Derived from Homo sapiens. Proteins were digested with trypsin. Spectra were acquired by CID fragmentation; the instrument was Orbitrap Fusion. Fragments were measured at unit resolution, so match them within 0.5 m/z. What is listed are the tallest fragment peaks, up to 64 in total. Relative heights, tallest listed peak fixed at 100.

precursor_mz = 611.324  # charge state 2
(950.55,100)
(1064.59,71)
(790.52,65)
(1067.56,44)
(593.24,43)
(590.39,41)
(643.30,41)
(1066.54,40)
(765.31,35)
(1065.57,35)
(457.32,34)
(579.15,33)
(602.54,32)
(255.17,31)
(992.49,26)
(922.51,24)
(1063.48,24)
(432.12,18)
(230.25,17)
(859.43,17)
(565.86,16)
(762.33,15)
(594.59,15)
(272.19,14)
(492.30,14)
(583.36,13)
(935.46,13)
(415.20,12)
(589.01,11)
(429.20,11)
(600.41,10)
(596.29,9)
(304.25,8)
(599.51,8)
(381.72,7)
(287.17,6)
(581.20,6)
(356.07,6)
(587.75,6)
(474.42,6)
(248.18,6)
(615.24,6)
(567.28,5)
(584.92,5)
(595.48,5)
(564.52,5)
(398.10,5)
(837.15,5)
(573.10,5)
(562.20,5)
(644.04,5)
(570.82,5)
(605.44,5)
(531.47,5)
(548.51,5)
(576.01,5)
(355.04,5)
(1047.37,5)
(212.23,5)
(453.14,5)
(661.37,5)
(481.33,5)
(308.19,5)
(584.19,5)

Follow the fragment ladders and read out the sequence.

The 2+ precursor at m/z 611.324 corresponds to a neutral mass of 1220.633 Da.

With water plus a proton (19.018) as the starting point, the y ladder from the C-terminus reads:
y2 272.19: +253.17 = a gap (could be P + R, in either order)
y3 432.12: +159.93 = C(+57.02)
y4 579.15: +147.03 = F
y5 765.31: +186.16 = W
y 935.46: +170.15 = a gap (could be A + V, or G + L/I, in either order)
Remaining mass between the last y ion and MH+: 286.18 = G with the terminal +229.16

b ions read from the N-terminal end; the starting point is a proton (1.007):
b1 287.17: +286.16 = G with the terminal +229.16
b 457.32: +170.15 = a gap (could be A + V, or G + L/I, in either order)
b 643.30: +185.98 = W
b 790.52: +147.22 = F
b 950.55: +160.03 = C(+57.02)
b 1047.37: +96.82 = P
Last b ion to MH+ minus water: 156.26 = R

Partial sequence: (tmt)-G<gap 170.15>WFC(cam)PR.

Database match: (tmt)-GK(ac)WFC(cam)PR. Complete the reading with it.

- K(ac): calculated 170.106, observed 170.15
Peptide mass: 1220.633 Da (calculated).

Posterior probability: 0.99
What each peak is: {"y2": 272.19, "b1": 287.17, "y3-17": 415.20, "a2": 429.20, "y3": 432.12, "b2": 457.32, "y4-17": 562.20, "y4": 579.15, "parent-18^2": 602.54, "a3": 615.24, "b3": 643.30, "y5": 765.31, "b4": 790.52, "a5": 922.51, "y6": 935.46, "b5": 950.55, "b6": 1047.37}